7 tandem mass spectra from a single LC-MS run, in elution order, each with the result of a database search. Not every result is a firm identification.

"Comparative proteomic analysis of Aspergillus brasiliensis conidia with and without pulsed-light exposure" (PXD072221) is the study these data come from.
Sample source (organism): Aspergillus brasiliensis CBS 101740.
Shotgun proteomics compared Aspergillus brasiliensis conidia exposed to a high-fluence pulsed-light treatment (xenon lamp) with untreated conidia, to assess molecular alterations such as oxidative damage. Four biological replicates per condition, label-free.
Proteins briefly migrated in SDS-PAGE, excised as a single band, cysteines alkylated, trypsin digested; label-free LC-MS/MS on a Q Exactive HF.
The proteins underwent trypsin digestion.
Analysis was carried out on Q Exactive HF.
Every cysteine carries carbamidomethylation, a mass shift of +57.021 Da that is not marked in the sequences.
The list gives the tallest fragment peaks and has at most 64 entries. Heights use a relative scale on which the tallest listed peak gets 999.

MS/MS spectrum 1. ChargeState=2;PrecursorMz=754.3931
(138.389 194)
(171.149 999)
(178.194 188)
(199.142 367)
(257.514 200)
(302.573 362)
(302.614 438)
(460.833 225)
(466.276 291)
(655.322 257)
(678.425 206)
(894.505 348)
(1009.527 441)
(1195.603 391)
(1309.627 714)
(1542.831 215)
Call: VVNGEDSEVLYKR
Match probability: 99%
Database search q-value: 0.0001; Source protein: Fatty acid synthase subunit alpha (ASPBRDRAFT_205359, A0A1L9UUG5); Residues: 942-954; Protein's organism: Aspergillus brasiliensis; Order not shown by the fragments: G4-E5, S7-E8, V9-L10, Y11-R13
Fragment matches: 171.15 a(2); 199.14 b(2); 466.28 y(3); 655.32 y(11)++; 678.43 y(5); 894.51 y(7); 1009.53 y(8); 1195.60 y(10); 1309.63 y(11)

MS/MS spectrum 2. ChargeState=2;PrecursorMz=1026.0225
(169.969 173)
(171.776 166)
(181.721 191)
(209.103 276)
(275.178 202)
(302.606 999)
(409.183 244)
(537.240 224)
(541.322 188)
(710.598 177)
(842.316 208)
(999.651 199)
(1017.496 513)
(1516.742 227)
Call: HAAEGAAKEQEWNQLLQK
Match probability: 60%
Fragment matches: 209.10 b(2); 409.18 b(4); 537.24 b(6); 1017.50 p-NH3++

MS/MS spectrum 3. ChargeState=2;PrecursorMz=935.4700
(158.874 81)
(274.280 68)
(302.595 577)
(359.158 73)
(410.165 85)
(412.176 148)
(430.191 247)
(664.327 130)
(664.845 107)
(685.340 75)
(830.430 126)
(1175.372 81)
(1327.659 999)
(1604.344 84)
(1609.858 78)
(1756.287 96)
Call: DGSVAIPAGSNAPVATESAR
Match probability: 60%
Fragment matches: 359.16 b(4); 412.18 b(5)-H2O; 430.19 b(5); 664.33 y(14)++; 830.43 y(8); 1327.66 y(14)

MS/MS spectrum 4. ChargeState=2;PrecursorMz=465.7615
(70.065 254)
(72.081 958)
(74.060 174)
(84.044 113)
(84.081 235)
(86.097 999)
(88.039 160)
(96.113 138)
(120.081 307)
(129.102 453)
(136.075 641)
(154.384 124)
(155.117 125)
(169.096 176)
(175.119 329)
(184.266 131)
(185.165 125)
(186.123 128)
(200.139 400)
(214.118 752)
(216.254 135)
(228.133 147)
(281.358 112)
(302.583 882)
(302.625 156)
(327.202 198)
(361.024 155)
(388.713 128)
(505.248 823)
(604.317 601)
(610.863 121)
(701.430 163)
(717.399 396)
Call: VNLVGSWR
Match probability: 98%
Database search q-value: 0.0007; Source protein: NIPSNAP domain-containing protein (ASPBRDRAFT_51015, A0A1L9V348); Residues: 209-216; Protein's organism: Aspergillus brasiliensis; Order not shown by the fragments: V1-N2, G5-W7
Fragment matches: 72.08 imm(V); 86.10 imm(L/I); 175.12 y(1); 186.12 a(2); 200.14 internal-NL-CO; 214.12 b(2); 228.13 internal-NL; 327.20 b(3); 505.25 y(4); 604.32 y(5); 717.40 y(6)

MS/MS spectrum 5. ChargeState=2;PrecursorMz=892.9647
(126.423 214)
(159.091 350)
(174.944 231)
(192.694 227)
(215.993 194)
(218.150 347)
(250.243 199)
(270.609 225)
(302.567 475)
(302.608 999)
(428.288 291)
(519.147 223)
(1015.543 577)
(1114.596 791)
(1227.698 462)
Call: AGWNELVSEKENPIAK
Match probability: 90%
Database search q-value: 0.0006; Source protein: Plasma membrane ATPase (ASPBRDRAFT_131155, A0A1L9UCL1); Residues: 122-137; Protein's organism: Aspergillus brasiliensis; Order not shown by the fragments: A1-E5, L6-V7, S8-N12, P13-I14, A15-K16
Fragment matches: 159.09 imm(W); 218.15 y(2); 428.29 y(4); 1015.54 y(9); 1227.70 y(11)

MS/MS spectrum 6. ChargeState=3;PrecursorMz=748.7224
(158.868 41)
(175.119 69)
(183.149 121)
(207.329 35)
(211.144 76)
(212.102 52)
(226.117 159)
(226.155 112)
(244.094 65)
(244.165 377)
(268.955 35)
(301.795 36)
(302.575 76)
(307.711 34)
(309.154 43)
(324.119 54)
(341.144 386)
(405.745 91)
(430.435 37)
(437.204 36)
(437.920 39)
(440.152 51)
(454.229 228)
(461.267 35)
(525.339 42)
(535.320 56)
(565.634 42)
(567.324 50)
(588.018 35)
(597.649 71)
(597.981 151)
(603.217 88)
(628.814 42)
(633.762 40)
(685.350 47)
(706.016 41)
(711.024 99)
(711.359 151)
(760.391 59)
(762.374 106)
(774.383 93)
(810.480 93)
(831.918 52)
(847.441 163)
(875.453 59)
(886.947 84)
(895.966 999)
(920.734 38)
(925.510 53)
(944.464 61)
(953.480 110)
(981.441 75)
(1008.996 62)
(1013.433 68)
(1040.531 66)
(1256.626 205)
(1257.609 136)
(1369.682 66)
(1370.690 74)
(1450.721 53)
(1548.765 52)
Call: LPQDPPNLLSEDDERPALPK
Match probability: 99%
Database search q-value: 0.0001; Source protein: Cytoskeleton assembly control protein Sla2 (ASPBRDRAFT_61705, A0A1L9V320); Residues: 254-273; Protein's organism: Aspergillus brasiliensis; Order not shown by the fragments: P6-N7, S10-E11, E14-R15, P16-A17, P19-K20
Fragment matches: 183.15 a(2); 211.14 b(2); 212.10 internal-PN; 226.12 internal-PQ; 226.16 y(2)-H2O; 244.09 internal-QD; 244.17 y(2); 309.15 internal-PPN; 341.14 internal-PQD; 405.75 y(7)++; 437.20 b(4)-NH3; 454.23 b(4); 525.34 y(5); 535.32 internal-PPNLL; 628.81 y(11)++; 685.35 y(12)++; 711.02 y(19)+++; 711.36 y(19)+++ M+1; 762.37 b(7); 810.48 y(7); 847.44 y(15)++; 875.45 b(8); 895.97 y(16)++; 925.51 y(8); 944.46 b(17)++; 953.48 y(17)++; 1009.00 y(18)-NH3++; 1040.53 y(9); 1256.63 y(11); 1369.68 y(12); 1370.69 y(12) M+1

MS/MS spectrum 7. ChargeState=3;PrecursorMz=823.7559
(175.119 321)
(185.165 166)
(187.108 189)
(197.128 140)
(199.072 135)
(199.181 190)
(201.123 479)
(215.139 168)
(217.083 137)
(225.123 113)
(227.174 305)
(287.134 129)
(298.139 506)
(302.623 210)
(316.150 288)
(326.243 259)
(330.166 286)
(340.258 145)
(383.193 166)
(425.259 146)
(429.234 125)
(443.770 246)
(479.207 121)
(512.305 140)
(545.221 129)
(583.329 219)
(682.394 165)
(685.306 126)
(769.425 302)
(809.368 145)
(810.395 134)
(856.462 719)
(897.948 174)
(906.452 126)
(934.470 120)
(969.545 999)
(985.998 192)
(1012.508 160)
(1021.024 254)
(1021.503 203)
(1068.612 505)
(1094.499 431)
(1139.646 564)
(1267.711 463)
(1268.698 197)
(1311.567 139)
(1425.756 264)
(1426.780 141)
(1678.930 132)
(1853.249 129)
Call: VSEIASAQEESAQAVISSVASHLR
Match probability: 99%
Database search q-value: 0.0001; Source protein: EDC4-like protein pdc1 beta-propeller domain-containing protein (ASPBRDRAFT_42762, A0A1L9UMN5); Residues: 419-442; Protein's organism: Aspergillus brasiliensis; Order not shown by the fragments: V1-S2, A5-A7, Q8-E10, S11-A12, A20-S21, H22-L23
Fragment matches: 175.12 y(1); 187.11 b(2); 199.07 internal-SE-H2O; 201.12 internal-IS; 217.08 internal-SE; 287.13 internal-SAQ; 298.14 b(3)-H2O; 316.15 b(3); 330.17 internal-SEI; 425.26 y(3); 429.23 b(4); 583.33 y(5); 682.39 y(6); 769.43 y(7); 856.46 y(8); 897.95 y(17)-NH3++; 906.45 y(17)++; 969.55 y(9); 1012.51 y(20)-NH3++; 1021.02 y(20)++; 1068.61 y(10); 1139.65 y(11); 1267.71 y(12); 1425.76 y(14)